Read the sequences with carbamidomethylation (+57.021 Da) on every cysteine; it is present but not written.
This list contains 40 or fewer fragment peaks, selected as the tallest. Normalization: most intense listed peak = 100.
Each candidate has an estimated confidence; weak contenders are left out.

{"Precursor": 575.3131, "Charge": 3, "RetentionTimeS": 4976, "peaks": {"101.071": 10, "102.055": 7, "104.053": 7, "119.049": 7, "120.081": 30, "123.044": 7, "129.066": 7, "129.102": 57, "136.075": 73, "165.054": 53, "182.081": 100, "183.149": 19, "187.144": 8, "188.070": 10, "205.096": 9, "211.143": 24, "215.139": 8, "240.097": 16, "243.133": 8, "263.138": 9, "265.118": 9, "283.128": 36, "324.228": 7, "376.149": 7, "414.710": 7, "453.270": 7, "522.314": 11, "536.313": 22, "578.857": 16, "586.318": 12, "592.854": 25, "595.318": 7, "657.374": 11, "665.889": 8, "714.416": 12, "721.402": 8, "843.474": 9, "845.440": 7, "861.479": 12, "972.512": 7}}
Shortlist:
#1 KTLGGEKFPLIEQTY - 99%
Mods: none; Formula: C80H126N18O24; Intensity explained: 66%; Bond coverage: 8 of 14; Measured neutral mass: 1722.917 Da; Residues the ladder does not order: K1-E6, P9-L10
Labelled peaks:
- 101.071: immonium Q
- 102.055: immonium E
- 120.081: immonium F
- 136.075: immonium Y
- 182.081: y1
- 183.149: PL-CO internal
- 187.144: TL-CO internal
- 211.143: PL internal
- 215.139: TL internal
- 243.133: IE internal
- 265.118: y2-H2O
- 283.128: y2
- 324.228: PLI internal
- 453.270: PLIE internal
- 536.313: b10^2
- 586.318: b6
- 592.854: b11^2
- 657.374: b12^2
- 714.416: b7
- 721.402: b13^2
- 843.474: b8-H2O
- 845.440: y7-H2O
- 861.479: b8

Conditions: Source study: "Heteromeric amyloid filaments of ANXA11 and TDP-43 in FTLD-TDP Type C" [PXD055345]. The biological material was derived from Homo sapiens. Experimental condition: material: prefrontal cortex, sarkosyl-insoluble filament extract; clinical group: FTLD-TDP type C; extract: sarkosyl-insoluble, chymotrypsin digest; fraction: 1. Proteins were subjected to digestion with chymotrypsin. Precursors were fragmented using HCD; instrument: Q Exactive Plus.